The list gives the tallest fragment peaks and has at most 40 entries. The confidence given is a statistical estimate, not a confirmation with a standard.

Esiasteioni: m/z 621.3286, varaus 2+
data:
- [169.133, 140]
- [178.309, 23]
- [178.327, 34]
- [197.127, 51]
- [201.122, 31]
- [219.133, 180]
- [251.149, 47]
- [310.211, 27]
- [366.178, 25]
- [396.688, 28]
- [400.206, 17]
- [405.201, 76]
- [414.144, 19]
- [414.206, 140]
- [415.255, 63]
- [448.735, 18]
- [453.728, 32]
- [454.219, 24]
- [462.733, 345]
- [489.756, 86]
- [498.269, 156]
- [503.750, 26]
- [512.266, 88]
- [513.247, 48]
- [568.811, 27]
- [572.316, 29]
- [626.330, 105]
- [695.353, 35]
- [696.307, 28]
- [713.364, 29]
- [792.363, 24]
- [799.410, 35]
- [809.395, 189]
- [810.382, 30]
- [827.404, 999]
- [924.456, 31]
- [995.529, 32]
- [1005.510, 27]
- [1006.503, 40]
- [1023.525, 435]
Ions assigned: y2 = 219.13 | y4 = 415.26 | b2 = 251.15 | b3 = 366.18 | b4 = 513.25 | b5 = 626.33 | b6 = 713.36 | b7 = 827.40 | b7²⁺ = 414.21 | b8 = 924.46 | b8²⁺ = 462.73 | b9 = 1023.53 | b9²⁺ = 512.27 | b10²⁺ = 568.81 | y2-H2O = 201.12 | b6-H2O = 695.35 | b7-H2O = 809.40 | b7-NH3 = 810.38 | b7-H2O²⁺ = 405.20 | b8-H2O²⁺ = 453.73 | b8-NH3²⁺ = 454.22 | b9-H2O = 1005.51 | b9-NH3 = 1006.50 | b9-NH3²⁺ = 503.75 | a7 = 799.41 | a9 = 995.53 | int(PV-CO) = 169.13 | int(PV) = 197.13 | int(PVL) = 310.21
Peptide call: IHDFLSNPVLS, probability 99%
Modifications: none
Theoretical neutral mass: 1240.6452 Da
Precursor error: -2.0 ppm
Explained intensity: 88%
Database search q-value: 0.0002

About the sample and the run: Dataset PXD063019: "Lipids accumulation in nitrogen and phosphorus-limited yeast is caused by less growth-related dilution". Species in the dataset: Yarrowia lipolytica and Rhodotorula toruloides. The proteins underwent trypsin digestion. Fragmentation = HCD.